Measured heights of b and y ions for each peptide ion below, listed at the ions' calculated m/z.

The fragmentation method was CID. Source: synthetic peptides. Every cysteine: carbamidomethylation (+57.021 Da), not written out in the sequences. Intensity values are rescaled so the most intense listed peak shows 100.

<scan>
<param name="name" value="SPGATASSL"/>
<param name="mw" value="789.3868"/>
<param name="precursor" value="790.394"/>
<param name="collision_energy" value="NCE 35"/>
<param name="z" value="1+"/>
<mz>242.114 306.166 313.151 377.203 414.198 478.251 485.235 549.288 572.267 606.309 659.299 703.362</mz>
<h>7.32 8.54 13.42 2.44 35.38 19.51 60.99 12.19 76.81 29.27 100.00 9.75</h>
<annotation>"b3" "y3" "b4" "y4" "b5" "y5" "b6" "y6" "b7" "y7" "b8" "y8"</annotation>
</scan>

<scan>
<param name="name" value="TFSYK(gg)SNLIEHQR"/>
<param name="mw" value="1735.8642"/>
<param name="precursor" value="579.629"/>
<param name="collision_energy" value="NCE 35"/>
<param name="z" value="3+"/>
<mz>249.123 303.178 440.236 499.219 569.279 619.834 682.363 701.365 744.881 818.416</mz>
<h>5.00 1.00 3.00 4.00 6.00 4.00 3.00 9.00 100.00 2.00</h>
<annotation>"b2" "y2" "y3" "b4" "y4" "y9++" "y5" "y10++" "y11++" "y12++"</annotation>
</scan>

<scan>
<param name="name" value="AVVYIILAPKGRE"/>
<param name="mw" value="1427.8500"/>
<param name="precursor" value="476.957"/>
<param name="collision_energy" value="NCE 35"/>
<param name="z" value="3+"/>
<mz>171.113 270.181 293.669 329.188 385.730 433.245 442.272 498.814 546.329 580.345 629.880 657.368 659.413 679.414 772.497</mz>
<h>10.00 5.00 2.00 13.00 2.00 3.00 6.00 9.00 1.00 36.01 100.00 1.00 1.00 1.00 4.00</h>
<annotation>"b2" "b3" "y5++" "y6++" "y7++" "b4" "y8++" "y9++" "b5" "y10++" "y11++" "y6" "b6" "y12++" "b7"</annotation>
</scan>

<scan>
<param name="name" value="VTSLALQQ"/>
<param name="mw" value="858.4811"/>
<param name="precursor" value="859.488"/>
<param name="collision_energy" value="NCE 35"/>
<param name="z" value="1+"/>
<mz>275.135 288.155 388.219 401.239 459.256 472.277 572.340 585.361 659.372 713.419 760.420</mz>
<h>7.00 1.00 12.00 1.00 10.00 16.00 15.00 49.00 26.00 100.00 1.00</h>
<annotation>"y2" "b3" "y3" "b4" "y4" "b5" "y5" "b6" "y6" "b7" "y7"</annotation>
</scan>